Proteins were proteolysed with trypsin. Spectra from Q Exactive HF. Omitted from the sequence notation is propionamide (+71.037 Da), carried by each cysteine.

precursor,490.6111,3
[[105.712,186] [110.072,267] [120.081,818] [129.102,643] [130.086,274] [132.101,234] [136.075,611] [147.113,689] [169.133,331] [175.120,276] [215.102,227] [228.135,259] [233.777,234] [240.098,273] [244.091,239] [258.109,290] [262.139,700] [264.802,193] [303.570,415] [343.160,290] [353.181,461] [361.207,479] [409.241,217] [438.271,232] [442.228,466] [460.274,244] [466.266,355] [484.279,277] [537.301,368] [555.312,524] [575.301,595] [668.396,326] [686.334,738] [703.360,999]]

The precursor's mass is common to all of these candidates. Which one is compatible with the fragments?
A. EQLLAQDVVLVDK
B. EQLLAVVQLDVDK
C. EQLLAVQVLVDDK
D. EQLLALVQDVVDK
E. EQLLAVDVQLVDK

EQLLALVQDVVDK (D). b and y ions matched in the spectrum: 6 for A, 6 for B, 5 for C, 10 for D and 6 for E.

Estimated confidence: 99%
Fragment assignments: 147.113 y1 +K, 262.139 y2 +D, 361.207 y3 +V, 460.274 y4 +V, 575.301 y5 +D, 703.360 y6 +Q, 258.109 b2 +EQ, 484.279 b4 +LL, 555.312 b5 +A, 668.396 b6 +L, 129.102 y1-H2O, 130.086 y1-NH3, 686.334 y6-NH3, 240.098 b2-H2O, 353.181 b3-H2O, 466.266 b4-H2O, 537.301 b5-H2O, 215.102 int DV, 228.135 int VQ, 244.091 int QD, 343.160 int VQD, 442.228 int VQDV